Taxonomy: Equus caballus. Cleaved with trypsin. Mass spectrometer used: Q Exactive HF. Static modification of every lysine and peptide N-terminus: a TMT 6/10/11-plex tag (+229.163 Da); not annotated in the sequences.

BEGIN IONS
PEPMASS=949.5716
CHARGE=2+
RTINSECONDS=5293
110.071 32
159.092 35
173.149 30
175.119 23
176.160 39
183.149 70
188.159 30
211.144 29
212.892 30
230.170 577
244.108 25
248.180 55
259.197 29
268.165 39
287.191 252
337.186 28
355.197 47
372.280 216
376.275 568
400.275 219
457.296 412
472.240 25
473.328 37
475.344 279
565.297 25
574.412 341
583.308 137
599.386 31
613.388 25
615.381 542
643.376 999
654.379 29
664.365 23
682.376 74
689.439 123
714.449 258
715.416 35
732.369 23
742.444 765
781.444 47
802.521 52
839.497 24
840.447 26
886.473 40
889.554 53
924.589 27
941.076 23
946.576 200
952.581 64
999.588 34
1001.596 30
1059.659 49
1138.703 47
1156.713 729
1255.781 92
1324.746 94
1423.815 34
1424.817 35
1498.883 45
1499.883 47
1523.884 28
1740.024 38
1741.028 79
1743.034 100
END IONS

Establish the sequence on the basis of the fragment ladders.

Precursor record: m/z 949.5716 | charge 2+ | neutral mass 1897.129 Da.

y series, read from the C-terminus, starting from water plus a proton (19.018):
y1 376.275: +357.257 = K(+229.16)
y2 475.344: +99.069 = V
y3 574.412: +99.068 = V
y4 689.439: +115.027 = D
y5 802.521: +113.082 = L/I
y6 889.554: +87.033 = S
y7 946.576: +57.022 = G
y8 1059.659: +113.083 = L/I
y9 1156.713: +97.054 = P
y10 1255.781: +99.068 = V
y12 1498.883: +243.102 = perhaps D + Q, or E + N, or G + W (order unknown)
Difference between MH+ and the last y ion: 399.25 = perhaps A + V, or G + L/I, after taking off the terminal +229.16 (order unknown)

b series (read from the N-terminus; start 1.007, a proton):
b1 287.191: +286.184 = G with the terminal +229.16
b2 400.275: +113.084 = L/I
b3 457.296: +57.021 = G
b4 643.376: +186.080 = W
b5 742.444: +99.068 = V
b6 839.497: +97.053 = P
b7 952.581: +113.084 = L/I
b? 1324.746: +372.165 = tentatively W + W
b? 1423.815: +99.069 = V
Taking water and the last b ion from MH+ leaves 456.31 = perhaps K(+229.16) + V (order unknown)

Matched to GIGWVPIGSLDVVK, 1897.144 Da calc. The steps do not tell L from I, so the letters chosen there are not shown by the ladders.

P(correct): 98%
Ions assigned:
* 643.376 = b4
* 742.444 = b5
* 1156.713 = y9
* 230.170 = cleaved tag
* 376.275 = y1
* 615.381 = a4
* 457.296 = b3
* 574.412 = y3
* 475.344 = y2
* 714.449 = a5
* 287.191 = b1
* 400.275 = b2
* 372.280 = a2
* 946.576 = y7
* 583.308 = internal PIGSLD
* 689.439 = y4
* 1324.746 = b11
* 1255.781 = y10
* 183.149 = internal PI-CO
* 952.581 = b7
* 889.554 = y6
* 802.521 = y5
* 1059.659 = y8
* 1499.883 = y12 isotope
* 355.197 = internal PIGS
* 1138.703 = y9-H2O
* 1498.883 = y12
* 268.165 = internal PIG
* 1424.817 = b12 isotope
* 159.092 = immonium W
* 1423.815 = b12
* 211.144 = internal PI
* 259.197 = a1
* 924.589 = a7
* 244.108 = internal GW
* 839.497 = b6